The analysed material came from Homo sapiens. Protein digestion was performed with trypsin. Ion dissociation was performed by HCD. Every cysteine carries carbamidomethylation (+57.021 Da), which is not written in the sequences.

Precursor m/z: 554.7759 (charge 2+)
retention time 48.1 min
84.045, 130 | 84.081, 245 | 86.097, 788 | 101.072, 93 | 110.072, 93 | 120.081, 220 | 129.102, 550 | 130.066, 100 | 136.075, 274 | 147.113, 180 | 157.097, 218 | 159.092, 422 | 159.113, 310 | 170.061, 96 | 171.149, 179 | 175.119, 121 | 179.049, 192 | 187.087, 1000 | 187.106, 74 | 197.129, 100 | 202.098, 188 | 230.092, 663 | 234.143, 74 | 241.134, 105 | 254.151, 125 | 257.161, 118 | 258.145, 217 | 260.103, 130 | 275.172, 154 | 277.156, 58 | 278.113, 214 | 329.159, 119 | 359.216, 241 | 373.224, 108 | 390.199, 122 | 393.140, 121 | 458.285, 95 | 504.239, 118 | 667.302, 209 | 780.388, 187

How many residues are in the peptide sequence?
Residues: 8.

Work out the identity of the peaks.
[(147.11, "y1"), (275.17, "y2"), (390.20, "y3"), (504.24, "y4"), (667.30, "y5"), (780.39, "y6"), (230.09, "b1"), (329.16, "b2"), (129.10, "y1-H2O"), (257.16, "y2-H2O"), (258.15, "y2-NH3"), (202.10, "a1"), (277.16, "internal IY"), (278.11, "internal YN"), (393.14, "internal YND"), (84.05, "immonium Q-NH3"), (84.08, "immonium K-NH3"), (86.10, "immonium L/I"), (101.07, "immonium Q"), (136.08, "immonium Y"), (159.09, "immonium W")]

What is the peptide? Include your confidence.
[Carbamyl]-WVIYNDQK (prob. 99%)

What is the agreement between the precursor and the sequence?
The calculated m/z equals 554.7747; accordingly, the error equals +2.1 ppm.

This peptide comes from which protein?
Ubiquitin carboxyl-terminal hydrolase 5 (USP5, P45974), residues 829 to 836.

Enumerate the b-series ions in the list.
b1 and b2.

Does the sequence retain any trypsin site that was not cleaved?
None were missed.